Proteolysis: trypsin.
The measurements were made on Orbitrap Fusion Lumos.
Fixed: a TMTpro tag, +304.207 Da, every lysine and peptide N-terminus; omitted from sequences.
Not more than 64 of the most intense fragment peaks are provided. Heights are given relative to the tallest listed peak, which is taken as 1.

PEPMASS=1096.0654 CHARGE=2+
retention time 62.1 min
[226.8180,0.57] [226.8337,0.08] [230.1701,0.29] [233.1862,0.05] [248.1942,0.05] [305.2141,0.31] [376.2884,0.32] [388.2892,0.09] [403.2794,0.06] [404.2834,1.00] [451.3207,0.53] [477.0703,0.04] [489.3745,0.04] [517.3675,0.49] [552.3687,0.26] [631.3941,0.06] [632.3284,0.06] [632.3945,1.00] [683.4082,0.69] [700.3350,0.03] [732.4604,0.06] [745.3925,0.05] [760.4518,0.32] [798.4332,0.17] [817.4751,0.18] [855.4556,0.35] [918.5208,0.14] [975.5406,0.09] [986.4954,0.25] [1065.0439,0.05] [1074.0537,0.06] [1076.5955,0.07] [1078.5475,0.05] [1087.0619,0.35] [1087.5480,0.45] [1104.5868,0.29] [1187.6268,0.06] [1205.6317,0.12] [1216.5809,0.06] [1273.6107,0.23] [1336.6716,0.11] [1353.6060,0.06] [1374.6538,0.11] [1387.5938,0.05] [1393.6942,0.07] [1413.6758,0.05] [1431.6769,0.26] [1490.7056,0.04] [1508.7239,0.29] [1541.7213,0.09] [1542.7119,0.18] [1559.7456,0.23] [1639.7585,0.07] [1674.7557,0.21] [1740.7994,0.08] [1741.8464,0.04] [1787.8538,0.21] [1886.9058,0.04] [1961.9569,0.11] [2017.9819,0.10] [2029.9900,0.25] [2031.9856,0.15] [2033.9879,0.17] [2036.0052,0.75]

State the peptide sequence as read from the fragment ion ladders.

The neutral mass calculated from the precursor m/z 1096.0654 and charge 2+ is 2190.116 Da.

The y ions, taken from the C-terminus, build up from water plus a proton (19.018):
y1 451.3207: +432.3029 = K(+304.21)
y2 552.3687: +101.0480 = T
y3 683.4082: +131.0395 = M
y4 798.4332: +115.0250 = D
y5 855.4556: +57.0224 = G
y6 986.4954: +131.0398 = M
y7 1087.5480: +101.0526 = T
y8 1216.5809: +129.0329 = E
y9 1273.6107: +57.0298 = G
y10 1374.6538: +101.0431 = T
y11 1431.6769: +57.0231 = G
y12 1559.7456: +128.0687 = Q
y13 1674.7557: +115.0101 = D
y14 1787.8538: +113.0981 = L/I
Between the last y ion and the whole peptide (MH+): 403.27 = V with the terminal +304.21

From the N-terminus, the b series, with one proton (1.007) as its origin:
b1 404.2834: +403.2761 = V with the terminal +304.21
b2 517.3675: +113.0841 = L/I
b3 632.3945: +115.0270 = D
b4 760.4518: +128.0573 = Q
b5 817.4751: +57.0233 = G
b6 918.5208: +101.0457 = T
b7 975.5406: +57.0198 = G
b8 1104.5868: +129.0462 = E
b9 1205.6317: +101.0449 = T
b10 1336.6716: +131.0399 = M
b11 1393.6942: +57.0226 = G
b12 1508.7239: +115.0297 = D
b13 1639.7585: +131.0346 = M
b14 1740.7994: +101.0409 = T
The whole peptide (MH+ - H2O) lies 432.31 above the last b ion, matching K(+304.21)

The peptide matched here is VIDQGTGETMGDMTK; its mass is calculated as 2190.116 Da. These steps cannot tell L from I.

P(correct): 0.99
Peak labels: 451.3207 is y1; 552.3687 is y2; 683.4082 is y3; 798.4332 is y4; 855.4556 is y5; 986.4954 is y6; 1087.5480 is y7; 1216.5809 is y8; 1273.6107 is y9; 1374.6538 is y10; 1431.6769 is y11; 1559.7456 is y12; 1674.7557 is y13; 1787.8538 is y14; 404.2834 is b1; 517.3675 is b2; 632.3945 is b3; 760.4518 is b4; 817.4751 is b5; 918.5208 is b6; 975.5406 is b7; 1104.5868 is b8; 1205.6317 is b9; 1336.6716 is b10; 1393.6942 is b11; 1508.7239 is b12; 1639.7585 is b13; 1740.7994 is b14; 1413.6758 is y11-H2O; 1541.7213 is y12-H2O; 1542.7119 is y12-NH3; 1187.6268 is b9-H2O; 1490.7056 is b12-H2O; 376.2884 is a1; 489.3745 is a2; 732.4604 is a4; 1076.5955 is a8; 1087.0619 is prec-H2O^2; 305.2141 is cleaved tag